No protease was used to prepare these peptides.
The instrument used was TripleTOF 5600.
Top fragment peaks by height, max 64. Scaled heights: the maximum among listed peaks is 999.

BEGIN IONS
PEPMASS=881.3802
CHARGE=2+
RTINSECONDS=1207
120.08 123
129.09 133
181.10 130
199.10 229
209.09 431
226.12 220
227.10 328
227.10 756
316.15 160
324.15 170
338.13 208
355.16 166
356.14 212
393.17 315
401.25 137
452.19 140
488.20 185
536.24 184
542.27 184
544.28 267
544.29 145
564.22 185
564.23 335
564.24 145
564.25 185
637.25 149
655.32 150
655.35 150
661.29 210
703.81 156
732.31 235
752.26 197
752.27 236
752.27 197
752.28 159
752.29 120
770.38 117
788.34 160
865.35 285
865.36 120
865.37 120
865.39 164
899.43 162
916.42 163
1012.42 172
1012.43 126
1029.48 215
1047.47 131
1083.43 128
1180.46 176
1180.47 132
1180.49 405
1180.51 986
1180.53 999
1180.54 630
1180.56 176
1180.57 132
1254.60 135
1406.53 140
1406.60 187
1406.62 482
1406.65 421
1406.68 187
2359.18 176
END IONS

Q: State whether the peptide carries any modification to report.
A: None to report.

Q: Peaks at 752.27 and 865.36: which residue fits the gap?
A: Observed 113.09, residue mass 113.08, matched to leucine or isoleucine (L/I).

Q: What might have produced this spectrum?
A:
#1 EPEPEPAFIDEDKMD 99%

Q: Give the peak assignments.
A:
1180.53  y10
227.10  b2
1406.62  y12
209.09  b2-H2O
564.23  b5-H2O
393.17  y3
544.28  internal PAFID
732.31  b7-H2O
199.10  a2
356.14  b3
661.29  b6-H2O
338.13  b3-H2O
752.27  y6
488.20  internal DEDK
542.27  internal PEPAF
324.15  internal PEP
703.81  y12^2
637.25  y5
1254.60  b11
1083.43  y9
1012.43  y8
120.08  imm. F
865.36  y7